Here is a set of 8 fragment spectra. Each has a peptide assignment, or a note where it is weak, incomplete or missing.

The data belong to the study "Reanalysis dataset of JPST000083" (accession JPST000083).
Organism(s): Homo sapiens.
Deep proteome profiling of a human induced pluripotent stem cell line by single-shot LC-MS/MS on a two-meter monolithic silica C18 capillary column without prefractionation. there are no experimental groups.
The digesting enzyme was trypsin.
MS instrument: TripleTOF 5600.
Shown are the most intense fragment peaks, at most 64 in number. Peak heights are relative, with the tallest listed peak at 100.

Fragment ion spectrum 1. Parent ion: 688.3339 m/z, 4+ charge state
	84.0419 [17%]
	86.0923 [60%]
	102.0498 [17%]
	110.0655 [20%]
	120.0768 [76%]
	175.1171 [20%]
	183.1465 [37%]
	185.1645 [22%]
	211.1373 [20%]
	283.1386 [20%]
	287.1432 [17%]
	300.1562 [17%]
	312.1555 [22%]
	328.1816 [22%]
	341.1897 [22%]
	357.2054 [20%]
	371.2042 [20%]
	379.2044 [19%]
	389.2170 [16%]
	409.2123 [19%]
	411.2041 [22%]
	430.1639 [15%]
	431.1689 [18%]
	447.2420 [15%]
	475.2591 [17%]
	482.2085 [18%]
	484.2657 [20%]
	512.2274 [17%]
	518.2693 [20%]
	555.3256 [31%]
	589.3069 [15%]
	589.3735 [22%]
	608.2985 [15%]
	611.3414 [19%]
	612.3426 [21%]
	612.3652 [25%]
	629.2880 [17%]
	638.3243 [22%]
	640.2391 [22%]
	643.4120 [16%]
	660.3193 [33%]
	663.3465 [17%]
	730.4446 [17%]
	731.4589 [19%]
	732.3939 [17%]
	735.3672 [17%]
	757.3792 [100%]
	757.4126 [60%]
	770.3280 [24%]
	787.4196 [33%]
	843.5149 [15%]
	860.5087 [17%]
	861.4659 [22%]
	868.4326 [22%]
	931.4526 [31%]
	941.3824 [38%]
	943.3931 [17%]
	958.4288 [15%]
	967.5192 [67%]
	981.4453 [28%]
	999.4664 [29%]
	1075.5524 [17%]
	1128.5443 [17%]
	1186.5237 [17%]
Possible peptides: {"IVDFYPEDNNSLQTFPIPAAEVDR": "90%"}
Order taken from the database: I1-D3, E7-F15, P16-I17, A19-E21, V22-D23
Labelled peaks: 757.3792 [y7], 967.5192 [y9], 660.3193 [y6], 999.4664 [y18-H2O++], 638.3243 [b5], 185.1645 [a2], 328.1816 [b3], 175.1171 [y1], 371.2042 [y3-H2O], 484.2657 [y9++], 663.3465 [y12-H2O++], 475.2591 [b4], 300.1562 [int. AEV], 735.3672 [b6], 389.2170 [y3]

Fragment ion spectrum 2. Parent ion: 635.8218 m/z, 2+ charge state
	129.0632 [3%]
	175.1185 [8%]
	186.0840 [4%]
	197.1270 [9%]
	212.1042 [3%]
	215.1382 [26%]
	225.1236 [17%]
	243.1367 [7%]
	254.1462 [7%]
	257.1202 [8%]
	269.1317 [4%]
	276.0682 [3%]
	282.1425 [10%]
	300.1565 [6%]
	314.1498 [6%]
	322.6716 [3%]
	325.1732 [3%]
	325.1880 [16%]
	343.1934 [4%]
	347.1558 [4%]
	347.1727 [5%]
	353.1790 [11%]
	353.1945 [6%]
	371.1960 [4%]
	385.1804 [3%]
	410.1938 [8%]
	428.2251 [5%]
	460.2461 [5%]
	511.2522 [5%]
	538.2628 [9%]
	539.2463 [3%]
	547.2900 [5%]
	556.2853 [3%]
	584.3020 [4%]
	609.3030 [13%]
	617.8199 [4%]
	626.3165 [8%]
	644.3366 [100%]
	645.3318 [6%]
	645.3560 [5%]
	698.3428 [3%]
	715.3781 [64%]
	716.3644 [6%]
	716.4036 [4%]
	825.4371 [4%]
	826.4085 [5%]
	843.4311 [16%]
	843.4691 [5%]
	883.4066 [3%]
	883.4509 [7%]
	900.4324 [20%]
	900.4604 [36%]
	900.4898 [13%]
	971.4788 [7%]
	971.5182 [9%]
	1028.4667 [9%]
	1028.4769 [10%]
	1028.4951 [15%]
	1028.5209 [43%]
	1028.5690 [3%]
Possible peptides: {"ELGAGQAPSLGDR": "99%"}
Order taken from the database: E1-L2, G11-D12
Labelled peaks: 644.3366 [y6], 715.3781 [y7], 1028.5209 [y11], 900.4604 [y9], 215.1382 [a2], 225.1236 [b2-H2O], 843.4311 [y8], 609.3030 [b7-H2O], 353.1790 [b4-H2O], 282.1425 [b3-H2O], 538.2628 [b6-H2O], 175.1185 [y1], 626.3165 [y6-H2O], 971.4788 [y10], 243.1367 [b2], 300.1565 [b3], 314.1498 [int. GAGQ], 826.4085 [y8-NH3], 347.1727 [y3], 460.2461 [y4], 547.2900 [y5], 825.4371 [y8-H2O], 371.1960 [b4], 698.3428 [y7-NH3], 556.2853 [b6], 322.6716 [y6++], 539.2463 [b6-NH3]

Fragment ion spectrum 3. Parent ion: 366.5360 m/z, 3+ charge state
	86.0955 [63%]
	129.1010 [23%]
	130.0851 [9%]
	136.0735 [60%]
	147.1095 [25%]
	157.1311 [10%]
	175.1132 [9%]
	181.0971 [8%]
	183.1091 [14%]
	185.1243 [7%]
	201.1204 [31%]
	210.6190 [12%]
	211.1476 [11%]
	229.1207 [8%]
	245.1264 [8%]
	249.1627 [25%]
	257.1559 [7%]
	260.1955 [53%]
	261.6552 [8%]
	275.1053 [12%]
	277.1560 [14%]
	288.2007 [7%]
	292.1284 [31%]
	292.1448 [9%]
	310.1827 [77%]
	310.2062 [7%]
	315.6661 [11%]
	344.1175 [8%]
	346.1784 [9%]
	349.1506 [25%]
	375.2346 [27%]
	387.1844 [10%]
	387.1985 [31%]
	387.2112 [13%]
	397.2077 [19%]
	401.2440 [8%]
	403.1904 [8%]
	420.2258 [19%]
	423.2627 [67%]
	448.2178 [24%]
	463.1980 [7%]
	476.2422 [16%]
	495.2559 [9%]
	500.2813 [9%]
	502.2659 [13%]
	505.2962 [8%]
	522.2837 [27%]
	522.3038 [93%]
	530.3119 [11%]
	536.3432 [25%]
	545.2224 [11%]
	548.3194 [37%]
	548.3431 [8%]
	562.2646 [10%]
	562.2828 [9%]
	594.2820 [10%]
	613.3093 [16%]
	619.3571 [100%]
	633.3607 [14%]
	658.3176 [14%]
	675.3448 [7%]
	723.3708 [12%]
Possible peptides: {"YQGVNLYIK": "99%"}
Order taken from the database: Y1-Q2, I8-K9
Labelled peaks: 423.2627 [y3], 86.0955 [immonium L/I], 136.0735 [immonium Y], 260.1955 [y2], 292.1284 [b2], 375.2346 [y6++], 536.3432 [y4], 349.1506 [b3], 448.2178 [b4], 129.1010 [y1-H2O], 420.2258 [a4], 633.3607 [y5-NH3], 658.3176 [b6-NH3], 275.1053 [b2-NH3], 562.2646 [b5], 130.0851 [y1-NH3], 675.3448 [b6]

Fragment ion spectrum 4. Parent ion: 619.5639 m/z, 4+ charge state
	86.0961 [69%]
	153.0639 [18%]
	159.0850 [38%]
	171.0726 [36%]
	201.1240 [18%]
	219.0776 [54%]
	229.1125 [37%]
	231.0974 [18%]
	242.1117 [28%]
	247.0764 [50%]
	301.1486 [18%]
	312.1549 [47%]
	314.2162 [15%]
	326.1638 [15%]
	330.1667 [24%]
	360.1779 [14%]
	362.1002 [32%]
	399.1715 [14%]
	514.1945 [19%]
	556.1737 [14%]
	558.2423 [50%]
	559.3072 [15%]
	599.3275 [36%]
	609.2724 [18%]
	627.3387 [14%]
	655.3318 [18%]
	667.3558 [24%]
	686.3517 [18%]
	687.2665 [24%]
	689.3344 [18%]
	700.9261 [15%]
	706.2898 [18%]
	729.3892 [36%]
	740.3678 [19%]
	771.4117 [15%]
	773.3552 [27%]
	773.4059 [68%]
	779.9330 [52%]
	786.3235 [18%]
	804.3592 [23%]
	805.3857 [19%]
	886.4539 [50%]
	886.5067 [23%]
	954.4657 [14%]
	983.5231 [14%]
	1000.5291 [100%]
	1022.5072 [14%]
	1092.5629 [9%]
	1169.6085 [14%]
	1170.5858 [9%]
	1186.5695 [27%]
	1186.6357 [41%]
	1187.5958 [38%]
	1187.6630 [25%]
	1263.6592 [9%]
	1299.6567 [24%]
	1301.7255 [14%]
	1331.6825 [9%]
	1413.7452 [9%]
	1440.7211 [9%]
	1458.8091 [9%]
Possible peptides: {"DMDLTEVITGTLWNLSSHDSIK": "90%"}
Order taken from the database: D1-M2, L4-V7, I8-T11, W13-N14, L15-S16, S17-K22
Labelled peaks: 86.0961 [immonium L/I], 219.0776 [a2], 247.0764 [b2], 886.4539 [y8], 312.1549 [int. DLT-H2O], 362.1002 [b3], 1186.5695 [y10], 330.1667 [int. DLT], 687.2665 [b6-H2O], 1299.6567 [y11], 804.3592 [b7], 786.3235 [b7-H2O], 686.3517 [y6], 1440.7211 [y13-NH3]

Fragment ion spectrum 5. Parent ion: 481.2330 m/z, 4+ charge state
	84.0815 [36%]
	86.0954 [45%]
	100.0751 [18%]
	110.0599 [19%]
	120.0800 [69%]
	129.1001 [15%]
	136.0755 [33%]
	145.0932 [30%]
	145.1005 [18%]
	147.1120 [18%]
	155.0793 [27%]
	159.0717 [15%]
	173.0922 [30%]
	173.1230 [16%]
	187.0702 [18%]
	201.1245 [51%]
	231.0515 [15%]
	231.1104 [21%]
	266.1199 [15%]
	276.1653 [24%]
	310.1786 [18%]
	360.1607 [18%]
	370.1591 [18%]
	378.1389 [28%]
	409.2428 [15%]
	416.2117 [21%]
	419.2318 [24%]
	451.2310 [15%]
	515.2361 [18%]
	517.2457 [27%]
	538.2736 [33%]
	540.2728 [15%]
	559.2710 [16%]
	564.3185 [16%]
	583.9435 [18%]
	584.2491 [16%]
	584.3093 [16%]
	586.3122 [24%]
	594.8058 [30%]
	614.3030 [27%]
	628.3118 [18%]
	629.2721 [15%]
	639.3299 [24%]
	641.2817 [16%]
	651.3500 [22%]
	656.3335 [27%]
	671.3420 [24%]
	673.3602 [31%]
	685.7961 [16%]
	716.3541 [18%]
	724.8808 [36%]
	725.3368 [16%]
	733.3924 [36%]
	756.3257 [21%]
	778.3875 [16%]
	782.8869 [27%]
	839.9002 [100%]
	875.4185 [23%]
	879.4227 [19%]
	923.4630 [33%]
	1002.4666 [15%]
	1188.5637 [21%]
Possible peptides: {"ATADDFIHQHFTEVYK": "99%"}
Order taken from the database: A1-T2, F6-I7, H8-Q9, H10-F11, T12-E13
Labelled peaks: 839.9002 [y13++], 120.0800 [immonium F], 86.0954 [immonium L/I], 84.0815 [immonium K-NH3], 724.8808 [y11++], 923.4630 [y7], 136.0755 [immonium Y], 173.0922 [b2], 155.0793 [b2-H2O], 639.3299 [y5], 875.4185 [y14++], 1188.5637 [y9], 310.1786 [y2], 716.3541 [y11-NH3++], 147.1120 [y1], 583.9435 [y14+++], 409.2428 [y3]

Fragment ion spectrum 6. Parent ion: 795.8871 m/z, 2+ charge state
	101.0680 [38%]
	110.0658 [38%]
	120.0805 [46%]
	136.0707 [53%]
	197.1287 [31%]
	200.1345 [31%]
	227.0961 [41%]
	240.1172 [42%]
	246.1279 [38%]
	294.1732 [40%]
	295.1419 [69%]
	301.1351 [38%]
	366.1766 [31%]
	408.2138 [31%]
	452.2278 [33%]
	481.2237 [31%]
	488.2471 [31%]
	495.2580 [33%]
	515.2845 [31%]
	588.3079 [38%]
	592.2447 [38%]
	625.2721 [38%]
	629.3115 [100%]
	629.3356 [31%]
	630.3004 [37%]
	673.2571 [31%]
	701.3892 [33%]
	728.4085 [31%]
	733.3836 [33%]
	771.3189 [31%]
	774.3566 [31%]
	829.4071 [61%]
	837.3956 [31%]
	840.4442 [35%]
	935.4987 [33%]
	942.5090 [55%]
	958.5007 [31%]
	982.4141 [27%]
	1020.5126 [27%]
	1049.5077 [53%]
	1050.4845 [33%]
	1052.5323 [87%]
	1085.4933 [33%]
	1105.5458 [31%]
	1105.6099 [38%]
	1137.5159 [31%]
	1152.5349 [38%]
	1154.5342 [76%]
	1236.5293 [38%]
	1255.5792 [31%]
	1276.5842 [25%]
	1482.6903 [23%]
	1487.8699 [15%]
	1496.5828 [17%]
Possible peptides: {"EIIDASDKEGMSPAK": "60%", "something else": "40%"}
Labelled peaks: 629.3115 [b6], 829.4071 [y8-H2O], 1049.5077 [y10], 1276.5842 [b12]

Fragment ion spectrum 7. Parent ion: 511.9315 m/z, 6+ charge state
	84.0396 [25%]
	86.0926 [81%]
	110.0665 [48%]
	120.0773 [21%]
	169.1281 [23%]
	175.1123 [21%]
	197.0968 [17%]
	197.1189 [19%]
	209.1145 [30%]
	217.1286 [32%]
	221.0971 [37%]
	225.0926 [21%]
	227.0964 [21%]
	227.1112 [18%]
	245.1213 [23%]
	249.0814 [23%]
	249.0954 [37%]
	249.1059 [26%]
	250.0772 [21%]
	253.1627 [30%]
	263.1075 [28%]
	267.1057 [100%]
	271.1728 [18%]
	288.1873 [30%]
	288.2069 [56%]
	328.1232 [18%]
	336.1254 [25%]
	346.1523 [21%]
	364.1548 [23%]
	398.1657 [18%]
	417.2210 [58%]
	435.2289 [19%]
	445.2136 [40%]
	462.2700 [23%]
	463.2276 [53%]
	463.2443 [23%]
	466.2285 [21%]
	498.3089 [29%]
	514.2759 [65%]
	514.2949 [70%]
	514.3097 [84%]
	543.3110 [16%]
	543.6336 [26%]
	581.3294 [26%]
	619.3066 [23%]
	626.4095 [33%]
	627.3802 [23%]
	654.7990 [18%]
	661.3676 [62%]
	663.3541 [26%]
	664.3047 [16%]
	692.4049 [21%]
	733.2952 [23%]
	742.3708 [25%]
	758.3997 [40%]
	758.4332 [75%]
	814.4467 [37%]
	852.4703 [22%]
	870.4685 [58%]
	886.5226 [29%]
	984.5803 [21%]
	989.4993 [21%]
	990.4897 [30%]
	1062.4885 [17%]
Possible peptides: {"EHPVIESHPDNALEDLRLDKPFPELR": "90%"}
Order taken from the database: E1-H2, I5-L13, E14-D15, L16-D19, P23-E24, L25-R26
Labelled peaks: 267.1057 [b2], 758.4332 [y6], 514.2949 [y4], 661.3676 [y5], 288.2069 [y2], 463.2276 [b4], 445.2136 [b4-H2O], 814.4467 [y13++], 249.0954 [b2-H2O], 886.5226 [y7], 364.1548 [b3], 346.1523 [b3-H2O], 692.4049 [y11++], 271.1728 [y2-NH3], 398.1657 [int. PDNA], 654.7990 [b12-H2O++]

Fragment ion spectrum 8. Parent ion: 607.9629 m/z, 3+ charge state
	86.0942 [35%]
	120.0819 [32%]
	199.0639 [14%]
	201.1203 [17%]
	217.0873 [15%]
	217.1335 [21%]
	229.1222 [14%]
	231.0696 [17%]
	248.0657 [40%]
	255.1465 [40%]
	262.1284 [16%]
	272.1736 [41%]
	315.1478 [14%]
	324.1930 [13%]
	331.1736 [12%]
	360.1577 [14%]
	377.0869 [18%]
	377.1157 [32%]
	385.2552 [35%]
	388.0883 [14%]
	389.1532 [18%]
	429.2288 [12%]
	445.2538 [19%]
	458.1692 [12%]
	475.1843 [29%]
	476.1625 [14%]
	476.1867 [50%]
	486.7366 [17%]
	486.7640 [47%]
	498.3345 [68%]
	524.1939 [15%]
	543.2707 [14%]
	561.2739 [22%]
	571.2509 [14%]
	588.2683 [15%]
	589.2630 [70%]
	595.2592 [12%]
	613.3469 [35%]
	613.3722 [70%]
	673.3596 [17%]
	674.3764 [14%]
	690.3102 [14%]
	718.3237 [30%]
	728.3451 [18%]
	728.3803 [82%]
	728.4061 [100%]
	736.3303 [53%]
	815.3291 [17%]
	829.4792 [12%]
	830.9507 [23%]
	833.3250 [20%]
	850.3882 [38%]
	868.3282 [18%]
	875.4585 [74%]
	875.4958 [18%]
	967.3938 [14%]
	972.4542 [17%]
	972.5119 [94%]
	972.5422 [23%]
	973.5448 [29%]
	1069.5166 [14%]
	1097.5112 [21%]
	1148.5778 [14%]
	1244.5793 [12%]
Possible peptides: {"SC(+57.02)EVLFNPFDDIIPR": "99%"}
Order taken from the database: S1-C2, P14-R15
Labelled peaks: 728.4061 [y6], 972.5119 [y8], 875.4585 [y7], 613.3722 [y5], 589.2630 [b5], 498.3345 [y4], 736.3303 [b6], 476.1867 [b4], 486.7640 [y8++], 272.1736 [y2], 255.1465 [y2-NH3], 248.0657 [b2], 850.3882 [b7], 86.0942 [immonium L/I], 385.2552 [y3], 120.0819 [immonium F], 377.1157 [b3], 718.3237 [b6-H2O], 475.1843 [int. PFDD], 561.2739 [a5], 588.2683 [int. PFDDI], 360.1577 [int. PFD], 571.2509 [b5-H2O], 1069.5166 [y9-NH3], 429.2288 [y7-H2O++], 458.1692 [b4-H2O]